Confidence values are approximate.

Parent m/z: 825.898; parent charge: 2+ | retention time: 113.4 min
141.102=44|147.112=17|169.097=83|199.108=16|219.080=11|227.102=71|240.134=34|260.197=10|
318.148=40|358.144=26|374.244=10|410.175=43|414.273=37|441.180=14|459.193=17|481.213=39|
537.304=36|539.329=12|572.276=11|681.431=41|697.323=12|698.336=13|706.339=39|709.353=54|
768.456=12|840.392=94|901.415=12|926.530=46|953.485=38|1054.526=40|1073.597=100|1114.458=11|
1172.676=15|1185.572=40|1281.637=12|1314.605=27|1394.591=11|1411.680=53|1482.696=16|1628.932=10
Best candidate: APAPEMTIMGDYNLK
Chance of being right: 99%
Chemical formula: C72H115N17O23S2
Share of listed intensity explained: 62%
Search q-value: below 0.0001
Species: Bdellovibrio bacteriovorus
Stretches of unproven order: A1-P2, G10-D11
Matched peaks:
840.392,y7
169.097,b2
227.102,internal-PE
709.353,y6
1411.680,y12
141.102,a2
1185.572,y10
1054.526,y9
706.339,y12++
953.485,y8
537.304,y4
240.134,b3
1314.605,y11
358.144,internal-PEM
147.112,y1
459.193,internal-PEMT
1482.696,y13
199.108,internal-PE-CO
697.323,y12-H2O++
572.276,internal-PEMTI
260.197,y2
374.244,y3

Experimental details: Conditions of this sample: organism: Bdellovibrio bacteriovorus; material: cells; extract: whole cell extract; method: Q Exactive, HCD, 120 min gradient. Protein cleavage by trypsin. Spectra were acquired by HCD fragmentation.